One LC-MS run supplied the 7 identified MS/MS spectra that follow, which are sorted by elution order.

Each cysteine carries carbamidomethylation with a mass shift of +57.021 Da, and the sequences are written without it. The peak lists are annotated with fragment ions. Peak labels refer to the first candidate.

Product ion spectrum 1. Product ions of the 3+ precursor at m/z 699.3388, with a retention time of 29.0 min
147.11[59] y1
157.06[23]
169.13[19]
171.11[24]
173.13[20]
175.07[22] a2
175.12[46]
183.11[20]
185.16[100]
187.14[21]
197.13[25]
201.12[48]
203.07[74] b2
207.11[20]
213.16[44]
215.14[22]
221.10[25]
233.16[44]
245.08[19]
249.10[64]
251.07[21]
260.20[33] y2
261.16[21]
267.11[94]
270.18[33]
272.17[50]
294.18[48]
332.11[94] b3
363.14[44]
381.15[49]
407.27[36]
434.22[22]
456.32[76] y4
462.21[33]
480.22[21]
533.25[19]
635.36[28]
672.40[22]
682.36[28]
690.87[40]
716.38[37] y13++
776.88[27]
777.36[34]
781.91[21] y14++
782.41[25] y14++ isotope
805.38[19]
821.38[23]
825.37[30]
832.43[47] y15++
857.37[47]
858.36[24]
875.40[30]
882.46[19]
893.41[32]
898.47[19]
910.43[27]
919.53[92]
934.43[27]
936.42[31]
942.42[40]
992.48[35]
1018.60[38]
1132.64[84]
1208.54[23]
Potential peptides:
1. SDEVTMTSDEGHVHIPVLK isolated at M+2 [90%]
2. LVGICGNFNGKDGDDVM(ox)LR [5%]
Backbone bonds with an ion: 8 of 18 | Measured neutral mass: 2094.995 Da (M+2 peak)

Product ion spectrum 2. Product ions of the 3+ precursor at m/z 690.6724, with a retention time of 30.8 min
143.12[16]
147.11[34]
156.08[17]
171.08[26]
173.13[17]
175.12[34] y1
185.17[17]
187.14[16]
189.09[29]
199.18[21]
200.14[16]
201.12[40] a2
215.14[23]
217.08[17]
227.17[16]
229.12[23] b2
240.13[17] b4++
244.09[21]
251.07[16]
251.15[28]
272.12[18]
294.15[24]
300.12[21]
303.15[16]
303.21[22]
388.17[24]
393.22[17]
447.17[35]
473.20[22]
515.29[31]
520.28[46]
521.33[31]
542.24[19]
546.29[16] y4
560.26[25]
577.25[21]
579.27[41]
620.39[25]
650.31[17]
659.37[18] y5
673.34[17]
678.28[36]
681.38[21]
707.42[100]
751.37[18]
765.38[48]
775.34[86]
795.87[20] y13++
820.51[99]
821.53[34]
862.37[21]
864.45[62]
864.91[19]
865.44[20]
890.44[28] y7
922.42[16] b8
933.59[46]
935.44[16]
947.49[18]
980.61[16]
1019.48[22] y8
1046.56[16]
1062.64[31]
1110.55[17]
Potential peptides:
1. DLLHEANEKECALLEER isolated at M+1 [90%]
Backbone bonds with an ion: 8 of 16 | Measured neutral mass: 2068.995 Da (M+1 peak)

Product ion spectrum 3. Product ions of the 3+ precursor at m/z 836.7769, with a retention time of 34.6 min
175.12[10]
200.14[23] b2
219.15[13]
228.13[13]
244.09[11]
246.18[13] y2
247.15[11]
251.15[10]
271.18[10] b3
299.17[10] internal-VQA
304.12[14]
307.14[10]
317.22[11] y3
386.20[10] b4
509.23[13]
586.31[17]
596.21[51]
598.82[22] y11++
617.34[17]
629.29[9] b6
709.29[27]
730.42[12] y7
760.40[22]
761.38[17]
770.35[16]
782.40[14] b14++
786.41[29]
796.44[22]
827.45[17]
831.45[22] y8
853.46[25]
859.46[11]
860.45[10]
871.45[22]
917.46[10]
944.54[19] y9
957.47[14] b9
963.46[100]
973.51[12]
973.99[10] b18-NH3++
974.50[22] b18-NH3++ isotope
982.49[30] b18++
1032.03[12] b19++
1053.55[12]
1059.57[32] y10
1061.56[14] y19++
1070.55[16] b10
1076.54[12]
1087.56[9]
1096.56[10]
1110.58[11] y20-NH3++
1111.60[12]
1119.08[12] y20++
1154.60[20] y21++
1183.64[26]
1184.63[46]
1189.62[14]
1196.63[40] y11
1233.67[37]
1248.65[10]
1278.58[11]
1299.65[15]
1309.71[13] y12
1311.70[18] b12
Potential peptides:
1. AKADQDNLTIQIHDLTGEVQAVK isolated at M+1 [99%]
Backbone bonds with an ion: 16 of 22 | Source protein: Uncharacterized protein (pdam_00001018, A0A3M6T619) | Measured neutral mass: 2507.309 Da (M+1 peak)

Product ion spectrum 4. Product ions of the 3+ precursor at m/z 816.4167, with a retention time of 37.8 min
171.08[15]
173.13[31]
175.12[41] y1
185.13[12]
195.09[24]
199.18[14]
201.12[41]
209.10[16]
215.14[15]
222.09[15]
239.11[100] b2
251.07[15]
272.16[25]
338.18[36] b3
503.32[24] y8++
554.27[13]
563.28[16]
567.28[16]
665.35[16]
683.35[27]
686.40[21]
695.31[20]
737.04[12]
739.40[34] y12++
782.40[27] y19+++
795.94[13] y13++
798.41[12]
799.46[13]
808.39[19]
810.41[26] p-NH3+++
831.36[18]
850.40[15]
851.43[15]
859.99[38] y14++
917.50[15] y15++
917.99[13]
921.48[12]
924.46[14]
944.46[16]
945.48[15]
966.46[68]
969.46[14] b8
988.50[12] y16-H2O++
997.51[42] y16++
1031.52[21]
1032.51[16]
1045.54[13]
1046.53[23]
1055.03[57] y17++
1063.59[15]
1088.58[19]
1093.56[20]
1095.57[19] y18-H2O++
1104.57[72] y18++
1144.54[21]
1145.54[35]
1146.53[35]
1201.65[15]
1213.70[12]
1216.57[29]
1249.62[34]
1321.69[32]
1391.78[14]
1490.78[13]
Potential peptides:
1. THVDCDKLPEMDLSLFITRR isolated at M+1 [90%]
Backbone bonds with an ion: 10 of 19 | Source protein: Peroxidase (PMEA_00003783, A0AAU9WDK4) | Measured neutral mass: 2446.228 Da (M+1 peak)

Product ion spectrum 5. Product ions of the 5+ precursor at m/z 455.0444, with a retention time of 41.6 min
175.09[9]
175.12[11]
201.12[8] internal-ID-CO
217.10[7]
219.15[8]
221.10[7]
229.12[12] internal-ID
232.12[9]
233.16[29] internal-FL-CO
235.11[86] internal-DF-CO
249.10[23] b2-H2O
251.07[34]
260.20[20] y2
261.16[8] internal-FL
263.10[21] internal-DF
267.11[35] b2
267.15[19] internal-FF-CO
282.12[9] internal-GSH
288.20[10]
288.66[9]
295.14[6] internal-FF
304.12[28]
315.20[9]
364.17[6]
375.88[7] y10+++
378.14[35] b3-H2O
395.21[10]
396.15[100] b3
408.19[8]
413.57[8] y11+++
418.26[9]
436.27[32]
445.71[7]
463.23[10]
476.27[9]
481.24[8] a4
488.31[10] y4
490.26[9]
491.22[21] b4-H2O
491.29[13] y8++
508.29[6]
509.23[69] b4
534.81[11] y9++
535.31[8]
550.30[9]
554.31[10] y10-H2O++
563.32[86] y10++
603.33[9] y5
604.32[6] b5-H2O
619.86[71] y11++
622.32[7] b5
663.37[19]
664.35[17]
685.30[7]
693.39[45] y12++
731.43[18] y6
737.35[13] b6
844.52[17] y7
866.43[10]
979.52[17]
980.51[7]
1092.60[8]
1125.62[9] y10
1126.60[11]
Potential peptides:
1. EHEIIDFFLGSHLKDEVLK isolated at M+2 [99%]
Backbone bonds with an ion: 15 of 18 | Measured neutral mass: 2270.186 Da (M+2 peak)

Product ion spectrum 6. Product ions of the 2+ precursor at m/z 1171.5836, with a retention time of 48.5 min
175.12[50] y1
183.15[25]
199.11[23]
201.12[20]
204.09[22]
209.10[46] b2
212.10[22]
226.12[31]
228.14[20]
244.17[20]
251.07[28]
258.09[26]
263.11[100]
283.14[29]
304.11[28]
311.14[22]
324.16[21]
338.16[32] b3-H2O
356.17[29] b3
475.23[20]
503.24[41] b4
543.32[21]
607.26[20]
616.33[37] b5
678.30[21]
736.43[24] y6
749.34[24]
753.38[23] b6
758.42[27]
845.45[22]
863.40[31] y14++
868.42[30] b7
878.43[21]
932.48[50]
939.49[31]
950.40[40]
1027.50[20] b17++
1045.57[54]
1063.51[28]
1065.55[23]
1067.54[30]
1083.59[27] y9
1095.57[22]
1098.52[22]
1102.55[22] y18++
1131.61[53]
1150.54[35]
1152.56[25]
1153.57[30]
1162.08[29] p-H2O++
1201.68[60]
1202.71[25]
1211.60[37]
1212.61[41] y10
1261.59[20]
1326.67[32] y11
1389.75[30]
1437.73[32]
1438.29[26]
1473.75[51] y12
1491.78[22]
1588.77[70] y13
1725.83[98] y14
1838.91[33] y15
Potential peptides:
1. HAFFLHDFNEFAELATYIR isolated at M+1 [99%]
Backbone bonds with an ion: 13 of 18 | Measured neutral mass: 2341.153 Da (M+1 peak)

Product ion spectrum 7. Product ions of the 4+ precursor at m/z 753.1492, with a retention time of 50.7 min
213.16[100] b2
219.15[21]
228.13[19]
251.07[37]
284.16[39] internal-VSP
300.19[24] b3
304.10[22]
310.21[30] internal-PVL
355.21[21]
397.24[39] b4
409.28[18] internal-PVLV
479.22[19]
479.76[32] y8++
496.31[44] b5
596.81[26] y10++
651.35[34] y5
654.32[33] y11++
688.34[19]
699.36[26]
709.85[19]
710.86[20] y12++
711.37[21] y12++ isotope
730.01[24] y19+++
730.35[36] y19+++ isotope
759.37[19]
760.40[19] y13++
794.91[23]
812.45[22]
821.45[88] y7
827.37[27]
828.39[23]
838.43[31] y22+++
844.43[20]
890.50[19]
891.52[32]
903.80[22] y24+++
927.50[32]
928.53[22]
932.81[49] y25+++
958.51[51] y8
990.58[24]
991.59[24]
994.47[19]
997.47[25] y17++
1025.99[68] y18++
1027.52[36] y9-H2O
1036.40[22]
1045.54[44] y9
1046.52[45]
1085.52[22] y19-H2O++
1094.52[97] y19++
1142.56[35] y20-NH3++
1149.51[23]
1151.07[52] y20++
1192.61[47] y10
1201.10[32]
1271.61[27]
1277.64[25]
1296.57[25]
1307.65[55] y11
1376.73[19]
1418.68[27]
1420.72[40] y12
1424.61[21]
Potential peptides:
1. IVSPVLVIHGTEDEVIDFSHGLAIYER isolated at M+1 [99%]
Backbone bonds with an ion: 16 of 26 | Measured neutral mass: 3008.568 Da (M+1 peak)

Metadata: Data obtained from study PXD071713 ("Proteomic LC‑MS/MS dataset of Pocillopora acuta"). Sample: Pocillopora acuta. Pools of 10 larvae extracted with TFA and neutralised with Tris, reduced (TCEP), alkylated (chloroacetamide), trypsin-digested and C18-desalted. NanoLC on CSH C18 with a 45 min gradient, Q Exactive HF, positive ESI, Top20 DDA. Recorded for this sample: material: whole larvae (pool of 10); time: planula larva. Enzymatic digestion was performed using trypsin. The fragmentation method was HCD, and the measurements were made on Q Exactive HF.